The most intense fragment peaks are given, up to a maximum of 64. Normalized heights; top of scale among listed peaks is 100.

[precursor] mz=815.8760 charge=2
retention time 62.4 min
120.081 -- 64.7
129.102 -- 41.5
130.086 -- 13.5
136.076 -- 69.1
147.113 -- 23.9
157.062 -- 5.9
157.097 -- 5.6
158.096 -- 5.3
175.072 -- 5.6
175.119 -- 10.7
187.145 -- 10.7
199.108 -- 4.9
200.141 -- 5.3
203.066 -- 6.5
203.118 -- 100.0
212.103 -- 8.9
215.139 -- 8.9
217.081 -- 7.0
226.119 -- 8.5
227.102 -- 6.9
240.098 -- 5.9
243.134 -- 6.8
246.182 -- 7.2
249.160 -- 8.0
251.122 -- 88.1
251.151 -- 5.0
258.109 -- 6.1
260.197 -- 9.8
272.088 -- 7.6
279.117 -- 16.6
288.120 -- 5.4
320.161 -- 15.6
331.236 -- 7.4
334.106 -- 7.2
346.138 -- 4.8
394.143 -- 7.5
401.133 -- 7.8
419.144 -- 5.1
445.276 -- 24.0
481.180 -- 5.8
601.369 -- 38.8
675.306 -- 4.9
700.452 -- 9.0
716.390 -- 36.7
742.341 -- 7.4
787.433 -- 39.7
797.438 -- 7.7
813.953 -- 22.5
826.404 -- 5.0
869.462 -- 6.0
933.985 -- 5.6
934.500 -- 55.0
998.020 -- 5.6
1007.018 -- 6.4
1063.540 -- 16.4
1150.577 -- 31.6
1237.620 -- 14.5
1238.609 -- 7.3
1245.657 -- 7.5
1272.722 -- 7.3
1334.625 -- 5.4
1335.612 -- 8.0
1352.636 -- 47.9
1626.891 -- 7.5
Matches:
- FMDSSEFADGVNALK (confidence 99%)
Calculated mass: 1629.7345 Da | Intensity explained: 61% | Backbone bonds with an ion: 13 of 14 | Source protein: Ketol-acid reductoisomerase (NADP(+)) (ilvC, A0A1H4R2J9) | Observed mass: 1629.737 Da
Assigned peaks: imm(F) = 120.081, y1-H2O = 129.102, y1-NH3 = 130.086, y1 = 147.113, int. SS-H2O = 157.062, int. GV = 157.097, int. SS = 175.072, int. DS = 203.066, int. SE = 217.081, a2 = 251.122, y2 = 260.197, b2 = 279.117, y3 = 331.236, int. MDS = 334.106, b3 = 394.143, int. DSSE = 419.144, y4 = 445.276, b4 = 481.180, y6 = 601.369, y7 = 716.390, y14²⁺ = 742.341, y8 = 787.433, y9 = 934.500, y10 = 1063.540, y11 = 1150.577, y12 = 1237.620, y13-H2O = 1334.625, y13-NH3 = 1335.612, y13 = 1352.636

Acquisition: The biological source of the sample is Maribacter sp. MAR_2009_72. Sample conditions: strain: MAR_2009_72 (DSM 29384); material: cells; medium: HaHa_100V with 0.3 g/L casamino acids; treatment: galactose; dose: 2 g/L; time: harvest at OD600 0.25. Protease for the digest: trypsin. Spectra from Q Exactive HF, fragmentation method HCD.